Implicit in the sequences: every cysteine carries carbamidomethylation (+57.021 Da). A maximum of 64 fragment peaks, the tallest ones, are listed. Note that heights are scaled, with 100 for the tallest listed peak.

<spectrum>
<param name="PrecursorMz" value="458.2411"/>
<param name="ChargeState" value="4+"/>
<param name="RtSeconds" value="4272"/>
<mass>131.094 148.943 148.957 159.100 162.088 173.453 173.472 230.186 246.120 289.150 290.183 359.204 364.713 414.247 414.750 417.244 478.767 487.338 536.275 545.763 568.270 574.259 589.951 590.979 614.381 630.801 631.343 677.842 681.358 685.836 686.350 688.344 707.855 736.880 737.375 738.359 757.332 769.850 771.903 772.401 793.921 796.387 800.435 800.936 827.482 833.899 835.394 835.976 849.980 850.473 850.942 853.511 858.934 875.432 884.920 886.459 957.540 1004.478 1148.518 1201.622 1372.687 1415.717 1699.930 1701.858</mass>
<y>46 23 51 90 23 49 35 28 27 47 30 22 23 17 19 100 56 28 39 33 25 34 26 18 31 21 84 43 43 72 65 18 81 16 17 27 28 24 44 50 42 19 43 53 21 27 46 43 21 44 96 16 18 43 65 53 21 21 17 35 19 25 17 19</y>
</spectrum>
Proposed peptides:
#1 VDGKDVM(+15.99)PEVNRVLDK (firm)
Modifications: oxidation on M7
Explained intensity: 39%
Bonds covered: 10 of 15
Observed mass: 1828.935 Da
Peak assignments:
417.244 c4
850.942 c15²⁺
631.343 c6
707.855 z12²⁺
478.767 z8²⁺
772.401 z13²⁺ iso1
289.150 c3
131.094 z1
771.903 z13²⁺
875.432 c8
1201.622 z10+H
614.381 z5
246.120 z2
1415.717 z12+H
364.713 z6²⁺
359.204 z3
957.540 z8+H
1004.478 c9
827.482 z7
737.375 c13²⁺ iso1
414.247 z7²⁺
736.880 c13²⁺

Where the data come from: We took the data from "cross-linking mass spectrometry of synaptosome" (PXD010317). Source species: Mus musculus. The sample: run type: fraction series; strain: C57BL/6; material: hippocampus; extract: synaptosome fraction; treatment: DSSO cross-linking; fraction: SCX fraction 17. Peptides were produced with trypsin as the protease. Acquisition details: instrument LTQ Orbitrap Elite, fragmentation ETD.